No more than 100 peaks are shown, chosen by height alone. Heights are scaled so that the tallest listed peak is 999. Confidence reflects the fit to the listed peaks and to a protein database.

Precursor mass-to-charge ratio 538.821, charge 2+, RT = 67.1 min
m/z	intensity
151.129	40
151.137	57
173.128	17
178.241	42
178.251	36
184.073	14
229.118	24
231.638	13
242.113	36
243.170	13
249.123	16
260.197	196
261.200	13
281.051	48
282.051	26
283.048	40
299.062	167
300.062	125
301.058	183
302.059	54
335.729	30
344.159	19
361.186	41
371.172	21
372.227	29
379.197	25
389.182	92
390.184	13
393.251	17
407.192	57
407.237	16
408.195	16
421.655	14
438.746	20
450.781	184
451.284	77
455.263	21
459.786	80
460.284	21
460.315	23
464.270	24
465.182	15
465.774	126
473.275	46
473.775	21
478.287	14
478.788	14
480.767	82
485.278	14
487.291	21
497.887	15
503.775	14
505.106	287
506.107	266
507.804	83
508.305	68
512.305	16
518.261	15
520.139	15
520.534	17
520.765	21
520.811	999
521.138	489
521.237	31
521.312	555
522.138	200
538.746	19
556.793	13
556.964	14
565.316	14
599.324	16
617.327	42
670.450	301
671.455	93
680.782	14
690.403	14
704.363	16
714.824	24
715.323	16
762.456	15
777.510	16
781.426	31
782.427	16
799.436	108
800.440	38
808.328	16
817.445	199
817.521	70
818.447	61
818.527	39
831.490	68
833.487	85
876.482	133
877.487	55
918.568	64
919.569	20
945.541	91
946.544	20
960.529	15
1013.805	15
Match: GTTFPLSLKL [0.99]
Mods: none
Formula: C51H85N11O14
Backbone bonds with an ion: 7 of 9
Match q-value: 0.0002
Neutral mass: 1075.627 Da
Stretches of unproven order: G1-T2, P5-L6
Matched peaks: 242.113 [b3-H2O+], 243.170 [y2-NH3+], 260.197 [y2+], 261.200 [y2+ 13C], 335.729 [y6++], 379.197 [a4+], 389.182 [b4-H2O+], 390.184 [b4-H2O+ 13C], 407.192 [b4+], 408.195 [b4+ 13C], 450.781 [y8-H2O++], 451.284 [y8-H2O++ 13C], 459.786 [y8++], 460.284 [y8++ 13C], 460.315 [y4+], 464.270 [b9-H2O++], 473.275 [b9++], 473.775 [b9++ 13C], 599.324 [b6-H2O+], 617.327 [b6+], 670.450 [y6+], 671.455 [y6+ 13C], 704.363 [b7+], 799.436 [b8-H2O+], 800.440 [b8-H2O+ 13C], 817.445 [b8+], 817.521 [y7+], 818.447 [b8+ 13C], 818.527 [y7+ 13C], 918.568 [y8+], 919.569 [y8+ 13C], 945.541 [b9+], 946.544 [b9+ 13C]

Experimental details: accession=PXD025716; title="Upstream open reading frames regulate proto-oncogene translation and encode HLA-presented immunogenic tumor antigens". Derived from Homo sapiens. Recorded for this sample: material: CD34-enriched hematopoietic progenitor cells from mobilized blood; clinical group: benign (no hematological malignancy); extract: HLA class I peptides (W6/32 immunoaffinity); method: nano-LC-MS/MS, Orbitrap Fusion Lumos, CID, positive. The peptides were measured without protease digestion. Fragmentation: CID.